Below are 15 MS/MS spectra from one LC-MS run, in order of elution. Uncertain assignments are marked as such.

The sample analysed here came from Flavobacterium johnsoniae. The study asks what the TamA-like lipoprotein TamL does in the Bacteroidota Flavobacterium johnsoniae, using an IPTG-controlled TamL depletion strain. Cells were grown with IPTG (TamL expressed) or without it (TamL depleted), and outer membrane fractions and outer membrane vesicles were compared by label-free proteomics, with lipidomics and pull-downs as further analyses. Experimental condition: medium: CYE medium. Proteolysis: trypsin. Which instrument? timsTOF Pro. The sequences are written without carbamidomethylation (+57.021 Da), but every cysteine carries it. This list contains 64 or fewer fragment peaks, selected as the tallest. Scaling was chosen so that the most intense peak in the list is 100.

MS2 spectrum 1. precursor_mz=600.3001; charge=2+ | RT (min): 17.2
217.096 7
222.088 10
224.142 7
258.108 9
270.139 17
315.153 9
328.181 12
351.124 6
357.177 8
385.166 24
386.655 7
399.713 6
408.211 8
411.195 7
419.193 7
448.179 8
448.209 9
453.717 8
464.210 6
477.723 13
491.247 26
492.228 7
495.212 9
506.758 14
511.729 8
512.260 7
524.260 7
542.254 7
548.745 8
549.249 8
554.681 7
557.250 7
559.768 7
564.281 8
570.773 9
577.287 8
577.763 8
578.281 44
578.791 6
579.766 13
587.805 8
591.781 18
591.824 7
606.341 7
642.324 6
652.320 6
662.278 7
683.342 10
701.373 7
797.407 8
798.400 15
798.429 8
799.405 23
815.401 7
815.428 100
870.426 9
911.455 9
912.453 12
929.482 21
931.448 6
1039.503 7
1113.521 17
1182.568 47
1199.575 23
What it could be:
1) STVN(-nh3)PNLTNEK (confidence 0.30)
Fragment ions: 357.177 a4, 385.166 b4, 408.211 y7++, 448.209 y8-NH3++, 464.210 b5-H2O, 491.247 y4, 591.781 prec-NH3++, 797.407 y7-H2O, 798.400 y7-NH3, 815.428 y7, 912.453 y8

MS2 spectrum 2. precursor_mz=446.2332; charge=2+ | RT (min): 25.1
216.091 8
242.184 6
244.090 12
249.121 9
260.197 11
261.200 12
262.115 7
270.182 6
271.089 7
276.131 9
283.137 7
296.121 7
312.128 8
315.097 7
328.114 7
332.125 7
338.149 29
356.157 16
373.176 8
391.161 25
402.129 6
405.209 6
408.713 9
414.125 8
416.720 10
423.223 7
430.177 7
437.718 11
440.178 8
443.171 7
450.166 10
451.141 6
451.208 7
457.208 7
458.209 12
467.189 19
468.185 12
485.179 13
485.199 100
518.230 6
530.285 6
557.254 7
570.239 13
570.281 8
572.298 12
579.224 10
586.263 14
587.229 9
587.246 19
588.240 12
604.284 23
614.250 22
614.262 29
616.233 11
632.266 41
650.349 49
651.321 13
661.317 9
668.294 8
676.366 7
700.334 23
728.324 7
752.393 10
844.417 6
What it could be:
1) GT(-h2o)TNEFLK (confidence 0.45)
2) GTT(-h2o)NEFLK (confidence 0.35)
Fragment ions under the best match: 242.184 y2-H2O, 260.197 y2, 338.149 b4-H2O, 356.157 b4, 391.161 internal NEF, 408.713 y7-H2O++, 437.718 prec-NH3++, 467.189 b5-H2O, 485.199 b5, 614.262 b6-H2O, 632.266 b6, 650.349 y5, 728.324 b7-NH3

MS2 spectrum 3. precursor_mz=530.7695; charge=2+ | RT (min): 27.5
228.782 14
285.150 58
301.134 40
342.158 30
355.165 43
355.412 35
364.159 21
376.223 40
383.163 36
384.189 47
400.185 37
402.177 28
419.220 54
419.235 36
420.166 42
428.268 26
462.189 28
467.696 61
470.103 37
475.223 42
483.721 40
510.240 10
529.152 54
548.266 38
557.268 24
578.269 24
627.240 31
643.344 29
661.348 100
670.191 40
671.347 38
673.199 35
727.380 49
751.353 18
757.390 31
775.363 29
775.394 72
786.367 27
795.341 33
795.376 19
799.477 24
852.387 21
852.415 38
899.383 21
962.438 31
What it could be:
1) DGLNLQ(deam)GTNK (confidence 0.75)
Fragment ions: 383.163 b4-NH3, 400.185 b4, 419.220 y4, 548.266 y5, 643.344 y6-H2O, 661.348 y6, 757.390 y7-H2O, 775.394 y7

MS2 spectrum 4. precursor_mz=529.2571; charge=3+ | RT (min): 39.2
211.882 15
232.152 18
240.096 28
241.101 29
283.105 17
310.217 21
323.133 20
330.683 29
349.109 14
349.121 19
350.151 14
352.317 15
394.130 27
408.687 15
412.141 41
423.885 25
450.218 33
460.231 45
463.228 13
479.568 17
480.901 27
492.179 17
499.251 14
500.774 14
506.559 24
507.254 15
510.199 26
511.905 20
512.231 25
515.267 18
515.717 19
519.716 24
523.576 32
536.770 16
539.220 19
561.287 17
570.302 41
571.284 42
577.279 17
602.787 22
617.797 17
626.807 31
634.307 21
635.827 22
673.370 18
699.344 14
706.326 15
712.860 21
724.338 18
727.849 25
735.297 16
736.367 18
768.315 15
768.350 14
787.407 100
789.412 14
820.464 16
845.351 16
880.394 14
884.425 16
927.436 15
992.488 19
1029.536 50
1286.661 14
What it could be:
1) NGQQ(deam)QIENEHIFK (confidence 0.20)
2) N(deam)GQQQIENEHIFK (confidence 0.10)
3) NGQQQ(deam)IENEHIFK (confidence 0.10)
4) NGQ(deam)QQIENEHIFK (confidence 0.05)
Fragment ions under the best match: 283.105 b3-NH3, 412.141 b4-NH3, 450.218 y7-NH3++, 499.251 internal QQ(deam)QI, 510.199 internal ENEH, 515.267 y8++, 523.576 prec-NH3+++, 539.220 b5-H2O, 570.302 y9-H2O++, 673.370 y5, 699.344 y11-NH3++, 727.849 y12-NH3++, 736.367 y12++, 787.407 y6, 1029.536 y8, 1286.661 y10

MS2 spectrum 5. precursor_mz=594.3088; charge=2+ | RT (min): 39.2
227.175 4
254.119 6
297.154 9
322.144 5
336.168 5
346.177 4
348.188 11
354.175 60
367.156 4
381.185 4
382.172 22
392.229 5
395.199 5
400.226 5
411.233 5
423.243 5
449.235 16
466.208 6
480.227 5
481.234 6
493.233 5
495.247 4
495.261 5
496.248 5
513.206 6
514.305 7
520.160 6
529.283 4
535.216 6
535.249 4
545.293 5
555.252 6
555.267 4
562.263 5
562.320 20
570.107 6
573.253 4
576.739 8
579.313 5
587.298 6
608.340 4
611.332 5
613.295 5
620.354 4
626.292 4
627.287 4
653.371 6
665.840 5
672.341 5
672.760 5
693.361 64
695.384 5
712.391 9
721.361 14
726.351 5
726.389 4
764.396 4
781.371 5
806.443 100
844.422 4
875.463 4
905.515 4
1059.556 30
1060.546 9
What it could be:
1) GAN(-nh3)GVIMITSNK (confidence 0.70)
Fragment ions: 346.177 internal MIT, 348.188 y3, 354.175 a5, 382.172 b5, 449.235 y4, 495.261 b6, 545.293 y5-NH3, 562.320 y5, 626.292 b7, 693.361 y6, 806.443 y7, 905.515 y8, 1059.556 y10

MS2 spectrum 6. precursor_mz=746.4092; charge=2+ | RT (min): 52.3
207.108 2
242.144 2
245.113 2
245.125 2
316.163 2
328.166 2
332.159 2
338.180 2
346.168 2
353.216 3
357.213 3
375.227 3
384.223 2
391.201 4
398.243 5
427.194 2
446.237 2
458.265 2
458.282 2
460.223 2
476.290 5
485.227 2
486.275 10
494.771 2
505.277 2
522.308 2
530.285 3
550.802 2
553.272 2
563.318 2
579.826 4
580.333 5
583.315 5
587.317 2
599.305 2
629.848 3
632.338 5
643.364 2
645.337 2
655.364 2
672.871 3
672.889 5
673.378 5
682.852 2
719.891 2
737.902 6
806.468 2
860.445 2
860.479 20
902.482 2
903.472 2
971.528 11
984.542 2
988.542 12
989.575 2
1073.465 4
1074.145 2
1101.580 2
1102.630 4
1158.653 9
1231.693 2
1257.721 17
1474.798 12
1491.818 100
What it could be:
1) FSVGLQGSVNKIDK (confidence 0.99)
Fragment ions: 245.113 y2-NH3, 316.163 b3-H2O, 357.213 y3-H2O, 375.227 y3, 391.201 b4, 486.275 b5-H2O, 494.771 y9++, 579.826 y11++, 580.333 y11++ isotope, 632.338 b6, 672.871 y13++, 673.378 y13++ isotope, 737.902 prec-NH3++, 860.479 y8, 971.528 y9-NH3, 988.542 y9, 1158.653 y11, 1257.721 y12, 1491.818 prec

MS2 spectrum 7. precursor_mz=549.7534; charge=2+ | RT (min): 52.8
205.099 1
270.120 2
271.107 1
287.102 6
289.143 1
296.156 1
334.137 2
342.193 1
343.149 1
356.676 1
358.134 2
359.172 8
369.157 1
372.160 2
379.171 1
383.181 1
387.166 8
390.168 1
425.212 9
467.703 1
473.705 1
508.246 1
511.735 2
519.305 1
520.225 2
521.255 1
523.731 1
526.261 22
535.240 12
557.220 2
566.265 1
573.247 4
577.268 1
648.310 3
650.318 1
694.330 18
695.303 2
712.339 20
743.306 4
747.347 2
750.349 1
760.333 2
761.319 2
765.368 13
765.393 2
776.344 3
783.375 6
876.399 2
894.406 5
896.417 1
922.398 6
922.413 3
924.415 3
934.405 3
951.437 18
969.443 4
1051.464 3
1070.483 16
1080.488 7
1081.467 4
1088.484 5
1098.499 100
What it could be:
1) GFE(-h2o)AWTSYR (confidence 0.45)
Fragment ions: 205.099 b2, 356.676 y5++, 359.172 a4, 369.157 b4-H2O, 383.181 y6-H2O++, 387.166 b4, 425.212 y3, 508.246 y4-H2O, 526.261 y4, 573.247 b5, 694.330 y5-H2O, 695.303 y5-NH3, 712.339 y5, 743.306 b7-H2O, 761.319 b7, 765.368 y6-H2O, 783.375 y6, 876.399 y7-H2O, 894.406 y7, 1098.499 prec

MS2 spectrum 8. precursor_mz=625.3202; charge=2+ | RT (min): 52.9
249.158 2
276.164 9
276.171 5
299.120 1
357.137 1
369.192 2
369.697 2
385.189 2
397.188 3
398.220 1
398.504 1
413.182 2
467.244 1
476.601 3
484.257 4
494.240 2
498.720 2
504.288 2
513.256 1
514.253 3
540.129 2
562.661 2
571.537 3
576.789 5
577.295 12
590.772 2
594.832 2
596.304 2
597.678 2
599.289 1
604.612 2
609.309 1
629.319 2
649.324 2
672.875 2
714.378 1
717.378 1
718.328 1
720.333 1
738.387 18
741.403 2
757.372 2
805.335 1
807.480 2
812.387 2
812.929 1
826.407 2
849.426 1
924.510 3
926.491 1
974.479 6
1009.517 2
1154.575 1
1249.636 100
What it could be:
1) PPMSVPHIDTR (confidence 0.98)
Fragment ions: 276.164 y2, 369.697 y6++, 385.189 a4, 413.182 b4, 494.240 b5-H2O, 576.789 y10++, 609.309 b6, 738.387 y6, 974.479 b9, 1249.636 prec

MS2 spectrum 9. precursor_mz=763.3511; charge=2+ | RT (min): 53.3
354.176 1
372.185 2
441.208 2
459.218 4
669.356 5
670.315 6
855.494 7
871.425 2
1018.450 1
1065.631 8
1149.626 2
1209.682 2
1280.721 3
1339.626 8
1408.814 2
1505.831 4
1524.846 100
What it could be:
1) DAPQN(deam)QSLYADFR (confidence 0.25)
2) DAPQ(deam)NQSLYADFR (confidence 0.25)
3) DAPQNQ(deam)SLYADFR (confidence 0.15)
Fragment ions under the best match: 670.315 y11++, 871.425 y7, 1018.450 b9, 1339.626 y11

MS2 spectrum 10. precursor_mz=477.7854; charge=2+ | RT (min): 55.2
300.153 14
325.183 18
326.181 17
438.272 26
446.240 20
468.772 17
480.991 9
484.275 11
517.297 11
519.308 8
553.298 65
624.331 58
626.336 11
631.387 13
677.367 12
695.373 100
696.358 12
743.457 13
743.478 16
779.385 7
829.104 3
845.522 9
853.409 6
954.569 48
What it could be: no peptide assigned

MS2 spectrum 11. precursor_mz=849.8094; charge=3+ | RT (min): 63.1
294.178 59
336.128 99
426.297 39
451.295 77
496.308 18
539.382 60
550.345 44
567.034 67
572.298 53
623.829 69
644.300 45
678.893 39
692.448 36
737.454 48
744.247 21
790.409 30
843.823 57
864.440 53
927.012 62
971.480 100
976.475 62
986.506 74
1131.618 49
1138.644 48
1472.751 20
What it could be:
1) VTAPVVKPAVIEPITEIKEEN(deam)AAK (confidence 0.55)
Fragment ions: 623.829 y11++, 644.300 y6-H2O, 790.409 y7, 843.823 prec-H2O+++, 927.012 y17++, 1138.644 y21++, 1472.751 y13

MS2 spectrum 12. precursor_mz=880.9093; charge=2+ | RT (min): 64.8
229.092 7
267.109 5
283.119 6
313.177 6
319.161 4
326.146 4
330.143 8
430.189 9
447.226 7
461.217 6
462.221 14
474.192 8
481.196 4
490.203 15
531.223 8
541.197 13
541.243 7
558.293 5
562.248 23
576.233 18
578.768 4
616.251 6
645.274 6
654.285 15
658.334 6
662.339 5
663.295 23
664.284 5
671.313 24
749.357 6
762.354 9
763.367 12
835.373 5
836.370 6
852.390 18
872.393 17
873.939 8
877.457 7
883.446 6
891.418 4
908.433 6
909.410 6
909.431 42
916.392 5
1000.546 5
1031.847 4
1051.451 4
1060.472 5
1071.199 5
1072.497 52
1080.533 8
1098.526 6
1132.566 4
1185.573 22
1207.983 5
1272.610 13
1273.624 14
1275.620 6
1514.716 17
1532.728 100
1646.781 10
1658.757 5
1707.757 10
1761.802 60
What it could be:
1) NNPYSIYFVTDQN(deam)GK (confidence 0.90)
Fragment ions: 229.092 b2, 319.161 y3, 326.146 b3, 430.189 y4-NH3, 447.226 y4, 562.248 y5, 663.295 y6, 671.313 b6-H2O, 852.390 b7, 872.393 prec-NH3++, 891.418 y8-H2O, 909.431 y8, 1072.497 y9, 1098.526 b9, 1185.573 y10, 1272.610 y11, 1273.624 y11 isotope, 1514.716 y13-H2O, 1532.728 y13, 1646.781 y14

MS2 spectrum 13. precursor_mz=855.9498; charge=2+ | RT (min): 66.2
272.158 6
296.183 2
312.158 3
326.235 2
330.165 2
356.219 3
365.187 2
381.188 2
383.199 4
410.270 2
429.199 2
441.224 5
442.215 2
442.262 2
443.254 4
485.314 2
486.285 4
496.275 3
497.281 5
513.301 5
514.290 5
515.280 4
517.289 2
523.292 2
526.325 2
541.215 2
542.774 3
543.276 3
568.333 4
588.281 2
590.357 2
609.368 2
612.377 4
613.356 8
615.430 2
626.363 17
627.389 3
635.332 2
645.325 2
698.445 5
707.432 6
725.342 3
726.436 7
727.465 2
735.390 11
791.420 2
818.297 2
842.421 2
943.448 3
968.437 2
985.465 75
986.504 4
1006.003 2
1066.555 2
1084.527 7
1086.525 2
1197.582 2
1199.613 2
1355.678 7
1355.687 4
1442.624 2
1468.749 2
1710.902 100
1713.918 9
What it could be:
1) IQ(deam)ISALVPYHFHER (confidence 0.90)
Fragment ions: 272.158 internal ISA, 312.158 internal Q(deam)IS-H2O, 330.165 internal Q(deam)IS, 356.219 b3, 441.224 y3, 443.254 b4, 496.275 b5-H2O, 514.290 b5, 542.774 y8++, 543.276 y8++ isotope, 588.281 y4, 609.368 b6-H2O, 698.445 a7, 725.342 y5, 726.436 b7, 968.437 y7-NH3, 985.465 y7, 1084.527 y8, 1355.687 y11, 1468.749 y12, 1710.902 prec

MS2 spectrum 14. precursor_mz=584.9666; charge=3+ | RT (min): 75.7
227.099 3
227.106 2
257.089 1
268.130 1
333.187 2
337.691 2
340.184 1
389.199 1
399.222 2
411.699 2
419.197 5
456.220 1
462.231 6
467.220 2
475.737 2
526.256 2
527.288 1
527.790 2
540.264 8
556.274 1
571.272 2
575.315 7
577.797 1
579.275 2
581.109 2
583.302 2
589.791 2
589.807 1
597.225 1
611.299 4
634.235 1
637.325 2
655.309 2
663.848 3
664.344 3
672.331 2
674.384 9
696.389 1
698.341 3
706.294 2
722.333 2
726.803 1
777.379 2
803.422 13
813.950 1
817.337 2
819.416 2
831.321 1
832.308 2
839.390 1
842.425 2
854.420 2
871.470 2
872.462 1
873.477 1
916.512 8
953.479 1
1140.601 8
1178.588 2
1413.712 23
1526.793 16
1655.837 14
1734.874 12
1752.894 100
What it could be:
1) PELSWSHLEVLEASR (confidence 0.99)
Fragment ions: 227.106 b2, 333.187 y3, 337.691 y6++, 340.184 b3, 419.197 b7++, 462.231 y4, 475.737 b8++, 527.288 y9++, 540.264 b9++, 575.315 y5, 589.791 b10++, 637.325 b11-H2O++, 663.848 y11++, 664.344 y11++ isotope, 674.384 y6, 698.341 y12-H2O++, 803.422 y7, 819.416 y14-H2O++, 916.512 y8, 1140.601 y10, 1178.588 b10, 1413.712 y12, 1526.793 y13, 1655.837 y14, 1752.894 prec

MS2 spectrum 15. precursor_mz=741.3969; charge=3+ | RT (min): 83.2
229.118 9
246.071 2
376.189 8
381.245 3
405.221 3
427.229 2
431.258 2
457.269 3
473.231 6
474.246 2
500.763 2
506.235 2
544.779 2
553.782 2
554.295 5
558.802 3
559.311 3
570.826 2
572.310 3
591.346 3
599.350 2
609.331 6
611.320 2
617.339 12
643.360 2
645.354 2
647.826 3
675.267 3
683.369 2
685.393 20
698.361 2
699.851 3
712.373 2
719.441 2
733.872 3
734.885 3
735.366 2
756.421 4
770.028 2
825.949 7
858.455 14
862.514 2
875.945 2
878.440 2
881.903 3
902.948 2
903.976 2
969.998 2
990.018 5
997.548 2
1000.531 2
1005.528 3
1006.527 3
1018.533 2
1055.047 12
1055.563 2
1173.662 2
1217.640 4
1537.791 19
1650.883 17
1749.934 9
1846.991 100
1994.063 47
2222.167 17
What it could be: not identified